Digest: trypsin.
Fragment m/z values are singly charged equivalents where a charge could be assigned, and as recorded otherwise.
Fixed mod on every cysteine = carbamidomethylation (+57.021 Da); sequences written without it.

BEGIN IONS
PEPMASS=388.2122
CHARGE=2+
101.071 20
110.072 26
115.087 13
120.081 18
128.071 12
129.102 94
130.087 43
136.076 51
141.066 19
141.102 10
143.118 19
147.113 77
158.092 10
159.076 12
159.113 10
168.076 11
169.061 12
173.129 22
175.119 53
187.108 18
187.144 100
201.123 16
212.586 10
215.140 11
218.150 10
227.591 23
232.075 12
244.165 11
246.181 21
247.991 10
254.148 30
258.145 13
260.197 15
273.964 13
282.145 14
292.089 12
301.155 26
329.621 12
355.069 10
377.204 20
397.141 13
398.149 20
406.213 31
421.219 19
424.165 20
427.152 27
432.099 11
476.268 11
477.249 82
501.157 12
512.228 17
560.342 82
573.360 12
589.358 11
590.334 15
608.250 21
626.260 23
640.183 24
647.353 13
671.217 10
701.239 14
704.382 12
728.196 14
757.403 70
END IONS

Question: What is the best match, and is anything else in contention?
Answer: {"QGIACVK": "good"}

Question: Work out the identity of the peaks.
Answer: 129.102 = y1-H2O, 477.249 = y4, 147.113 = y1, 130.087 = y1-NH3, 406.213 = y3, 246.181 = y2, 101.071 = a1, 512.228 = b5-H2O, 590.334 = y5, 282.145 = b3-NH3, 647.353 = y6, 169.061 = b2-NH3, 168.076 = b2-H2O, 158.092 = a2